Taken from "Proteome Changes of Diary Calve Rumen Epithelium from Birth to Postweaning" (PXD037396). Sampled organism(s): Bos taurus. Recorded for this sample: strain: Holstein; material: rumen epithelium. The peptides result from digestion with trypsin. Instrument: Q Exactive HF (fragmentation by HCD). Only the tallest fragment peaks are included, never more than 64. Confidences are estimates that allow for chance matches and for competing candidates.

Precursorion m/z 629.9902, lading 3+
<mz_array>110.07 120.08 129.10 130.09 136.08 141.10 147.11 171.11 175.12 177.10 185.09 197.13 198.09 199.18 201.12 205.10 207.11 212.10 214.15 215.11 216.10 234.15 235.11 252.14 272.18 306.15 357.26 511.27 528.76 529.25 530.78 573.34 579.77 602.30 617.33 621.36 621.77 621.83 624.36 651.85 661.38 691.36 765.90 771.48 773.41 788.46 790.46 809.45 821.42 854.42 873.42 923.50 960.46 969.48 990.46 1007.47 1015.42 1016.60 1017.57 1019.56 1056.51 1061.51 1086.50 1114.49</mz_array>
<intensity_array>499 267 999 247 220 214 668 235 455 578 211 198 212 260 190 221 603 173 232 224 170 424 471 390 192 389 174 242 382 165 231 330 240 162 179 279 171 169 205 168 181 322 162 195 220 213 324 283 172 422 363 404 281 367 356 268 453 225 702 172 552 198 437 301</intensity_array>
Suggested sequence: GGTQYDQNHLILNTVSK [90%]
PTMs: none
Elemental formula: C81H130N24O28
Monoisotopic mass: 1886.9486 Da
Explained intensity: 24%
Cleavages seen: 6 of 16
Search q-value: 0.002
Source protein: Crystallin beta-gamma domain containing 1 (CRYBG1, A0A3Q1MCW7)
Residues: 2090-2106
Precursor neutral mass: 1886.949 Da
Order not shown by the fragments: G1-T3, Q4-Y5, D6-L10, L12-V15
Peak labels:
H immonium	110.07
y1-H2O	129.10
y1-NH3	130.09
Y immonium	136.08
y1	147.11
b3-H2O	198.09
b3	216.10
y2	234.15
y6	661.38
y12(2+)	691.36
a10	1086.50
b10	1114.49